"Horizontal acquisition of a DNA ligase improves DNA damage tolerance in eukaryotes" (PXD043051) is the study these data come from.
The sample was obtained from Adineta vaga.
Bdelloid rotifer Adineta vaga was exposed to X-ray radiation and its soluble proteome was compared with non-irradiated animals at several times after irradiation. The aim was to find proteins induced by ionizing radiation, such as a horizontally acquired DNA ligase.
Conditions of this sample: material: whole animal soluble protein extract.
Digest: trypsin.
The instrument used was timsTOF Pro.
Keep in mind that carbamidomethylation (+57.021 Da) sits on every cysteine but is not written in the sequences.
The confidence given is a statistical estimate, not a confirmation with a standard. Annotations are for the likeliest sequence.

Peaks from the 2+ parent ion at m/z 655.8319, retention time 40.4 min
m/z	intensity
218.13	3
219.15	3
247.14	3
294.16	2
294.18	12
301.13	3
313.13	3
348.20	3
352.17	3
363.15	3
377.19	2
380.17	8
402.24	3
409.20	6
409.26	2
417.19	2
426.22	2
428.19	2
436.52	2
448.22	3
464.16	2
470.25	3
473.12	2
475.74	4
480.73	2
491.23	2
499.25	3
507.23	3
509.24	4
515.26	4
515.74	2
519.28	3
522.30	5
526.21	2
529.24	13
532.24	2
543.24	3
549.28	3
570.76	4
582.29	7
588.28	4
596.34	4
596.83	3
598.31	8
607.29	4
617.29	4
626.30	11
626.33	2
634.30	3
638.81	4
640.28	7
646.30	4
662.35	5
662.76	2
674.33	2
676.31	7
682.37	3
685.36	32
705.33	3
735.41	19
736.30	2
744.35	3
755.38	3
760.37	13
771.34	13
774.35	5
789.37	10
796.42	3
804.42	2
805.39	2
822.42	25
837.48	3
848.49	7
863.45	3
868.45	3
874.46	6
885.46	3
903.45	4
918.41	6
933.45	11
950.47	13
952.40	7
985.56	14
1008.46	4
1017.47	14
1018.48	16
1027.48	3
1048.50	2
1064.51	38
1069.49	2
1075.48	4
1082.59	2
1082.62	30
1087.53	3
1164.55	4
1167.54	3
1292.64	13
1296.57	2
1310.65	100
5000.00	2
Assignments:
294.18 y(2)
409.20 y(3)
522.30 y(4)
685.36 y(5)
822.42 y(6)
950.47 y(7)
475.74 y(7)++
1064.51 y(8)
582.29 y(9)++
247.14 b(2)
626.30 b(5)
789.37 b(6)
1017.47 b(8)
509.24 b(8)++
1164.55 b(9)
805.39 y(6)-NH3
933.45 y(7)-NH3
219.15 a(2)
598.31 a(5)
1310.65 prec
380.17 NQH internal
529.24 HYLD internal
1018.48 b(8) 13C
Leading candidate: FVNQHYLDFK, 0.99
Modifications: none | Elemental formula: C63H87N15O16 | Precursor mass error: +2.8 ppm | Explained intensity: 51% | Bonds covered: 9 of 9 | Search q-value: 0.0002 | Order not fixed by the main ion series: none